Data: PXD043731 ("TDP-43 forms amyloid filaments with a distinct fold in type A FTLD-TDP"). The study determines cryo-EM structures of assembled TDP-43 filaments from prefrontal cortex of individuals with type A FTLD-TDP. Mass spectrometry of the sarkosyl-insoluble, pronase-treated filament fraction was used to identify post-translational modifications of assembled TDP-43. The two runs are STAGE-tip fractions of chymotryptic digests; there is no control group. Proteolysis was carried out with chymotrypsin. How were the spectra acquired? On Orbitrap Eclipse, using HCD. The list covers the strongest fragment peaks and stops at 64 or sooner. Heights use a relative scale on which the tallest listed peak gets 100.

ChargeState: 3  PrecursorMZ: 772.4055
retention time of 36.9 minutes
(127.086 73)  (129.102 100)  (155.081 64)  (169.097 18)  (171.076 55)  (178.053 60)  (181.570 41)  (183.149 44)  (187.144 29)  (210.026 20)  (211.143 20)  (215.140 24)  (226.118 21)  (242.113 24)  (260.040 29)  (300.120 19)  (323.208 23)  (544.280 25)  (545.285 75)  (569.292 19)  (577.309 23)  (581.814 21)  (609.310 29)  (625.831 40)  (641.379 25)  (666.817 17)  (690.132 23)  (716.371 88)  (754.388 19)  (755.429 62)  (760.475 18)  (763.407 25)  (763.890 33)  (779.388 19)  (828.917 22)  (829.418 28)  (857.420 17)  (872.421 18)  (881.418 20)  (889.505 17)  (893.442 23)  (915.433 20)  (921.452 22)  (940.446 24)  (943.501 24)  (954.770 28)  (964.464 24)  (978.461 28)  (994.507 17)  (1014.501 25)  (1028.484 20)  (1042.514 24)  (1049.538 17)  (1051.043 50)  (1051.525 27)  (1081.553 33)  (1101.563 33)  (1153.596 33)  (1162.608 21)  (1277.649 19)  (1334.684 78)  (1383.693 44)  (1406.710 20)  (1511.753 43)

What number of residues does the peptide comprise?
The peptide is 20 residues long.

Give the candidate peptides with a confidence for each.
LTSQTKLHEDLC[+57.0215]EKRTAATL, probability 99%

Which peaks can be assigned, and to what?
760.475 y7 | 889.505 y8 | 1049.538 y9 | 1162.608 y10 | 581.814 y10 2+ | 1277.649 y11 | 1406.710 y12 | 828.917 y14 2+ | 943.501 y16 2+ | 1051.043 y18 2+ | 1101.563 y19 2+ | 215.140 b2 | 1153.596 b10 | 1042.514 y18-NH3 2+ | 755.429 b7-NH3 | 187.144 a2 | 829.418 y14 2+ iso1

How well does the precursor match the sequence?
Computed m/z 772.4056, giving -0.2 ppm error.

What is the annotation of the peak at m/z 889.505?
You are looking at y8 at m/z 889.505, which corresponds to the last 8 residues (EKRTAATL), charge 1+.

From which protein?
Leucine-rich repeat-containing protein 47 (LRRC47, Q8N1G4), residues 356 to 375.